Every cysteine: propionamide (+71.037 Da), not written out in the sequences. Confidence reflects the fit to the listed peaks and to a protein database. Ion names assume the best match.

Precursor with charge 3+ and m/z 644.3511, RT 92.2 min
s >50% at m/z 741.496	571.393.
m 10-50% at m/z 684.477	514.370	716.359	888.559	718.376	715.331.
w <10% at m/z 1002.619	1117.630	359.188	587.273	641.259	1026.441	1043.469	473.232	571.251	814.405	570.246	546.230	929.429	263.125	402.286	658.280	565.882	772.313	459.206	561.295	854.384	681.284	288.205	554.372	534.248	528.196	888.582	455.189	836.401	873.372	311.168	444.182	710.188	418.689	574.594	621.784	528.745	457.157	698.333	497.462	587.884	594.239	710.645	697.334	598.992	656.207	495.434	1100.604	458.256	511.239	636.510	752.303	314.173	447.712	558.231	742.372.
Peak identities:
288.205 y2+
359.188 b4+
473.232 b5+
514.370 y4+
554.372 y5-NH3+
570.246 b6-NH3+
571.393 y5+
587.273 b6+
684.477 y6+
697.334 b8-H2O+
715.331 b8+
741.496 y7+
814.405 b9+
888.559 y8+
929.429 b10+
1002.619 y9+
1026.441 b11-NH3+
1043.469 b11+
1100.604 y10-NH3+
1117.630 y10+
Best candidate: TAVSNNAGVDNFGLGLLLR
Confidence in the match: 0.99
PTMs: none
Chemical formula: C84H139N25O27
Calculated mass: 1930.0272 Da
Intensity explained: 63%
Cleavages seen: 12 of 18
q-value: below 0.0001
From protein: Succinyl-CoA:3-ketoacid coenzyme A transferase 1, mitochondrial (OXCT1, P55809)
Protein's organism: Homo sapiens
Neutral mass: 1930.031 Da
Order taken from the database: T1-S4, A7-G8, L18-R19

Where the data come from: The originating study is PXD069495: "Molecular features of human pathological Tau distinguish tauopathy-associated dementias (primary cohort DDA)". The biological material was derived from Homo sapiens. Conditions of this sample: material: cerebral cortex; clinical group: chronic traumatic encephalopathy; extract: sarkosyl-insoluble fraction. Protease: trypsin. Spectra were acquired on timsTOF Pro.